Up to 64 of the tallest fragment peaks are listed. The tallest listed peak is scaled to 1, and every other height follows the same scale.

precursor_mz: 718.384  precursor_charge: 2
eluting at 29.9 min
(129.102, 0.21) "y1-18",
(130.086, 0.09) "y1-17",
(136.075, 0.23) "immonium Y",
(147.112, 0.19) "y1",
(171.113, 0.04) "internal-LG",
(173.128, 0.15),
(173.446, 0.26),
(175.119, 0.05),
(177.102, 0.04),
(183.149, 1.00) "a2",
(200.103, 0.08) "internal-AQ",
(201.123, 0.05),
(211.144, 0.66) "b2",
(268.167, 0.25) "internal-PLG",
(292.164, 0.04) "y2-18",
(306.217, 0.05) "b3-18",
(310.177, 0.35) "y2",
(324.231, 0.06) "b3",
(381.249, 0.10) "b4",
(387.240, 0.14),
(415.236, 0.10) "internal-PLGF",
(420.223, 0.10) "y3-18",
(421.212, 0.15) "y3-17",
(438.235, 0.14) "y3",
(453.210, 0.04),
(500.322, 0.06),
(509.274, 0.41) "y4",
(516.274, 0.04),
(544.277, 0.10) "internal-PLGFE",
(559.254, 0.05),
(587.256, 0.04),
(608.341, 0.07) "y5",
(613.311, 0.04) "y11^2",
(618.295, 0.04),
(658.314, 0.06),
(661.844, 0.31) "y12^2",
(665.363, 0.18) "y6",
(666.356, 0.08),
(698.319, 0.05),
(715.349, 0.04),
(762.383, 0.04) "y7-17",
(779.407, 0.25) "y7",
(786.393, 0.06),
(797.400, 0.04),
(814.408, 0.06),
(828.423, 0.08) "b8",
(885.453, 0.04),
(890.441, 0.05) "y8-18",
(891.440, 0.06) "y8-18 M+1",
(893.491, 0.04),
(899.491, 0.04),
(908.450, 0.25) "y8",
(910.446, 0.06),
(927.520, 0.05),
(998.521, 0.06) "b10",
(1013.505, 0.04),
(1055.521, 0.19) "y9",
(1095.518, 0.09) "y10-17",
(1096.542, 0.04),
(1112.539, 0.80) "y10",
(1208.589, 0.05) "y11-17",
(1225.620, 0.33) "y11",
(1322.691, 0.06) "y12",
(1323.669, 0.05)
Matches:
1) LPLGFENGVAQYK	high
Elemental formula: C67H102N16O19 | Calculated mass: 1434.7507 Da | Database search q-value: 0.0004 | Organism: Fusobacterium nucleatum | Stretches of unproven order: none

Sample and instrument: The sample derives from Fusobacterium nucleatum subsp. nucleatum ATCC 23726. The sample: strain: ATCC 23726. Digestion enzyme: trypsin. Recorded with HCD fragmentation (instrument: Orbitrap Fusion).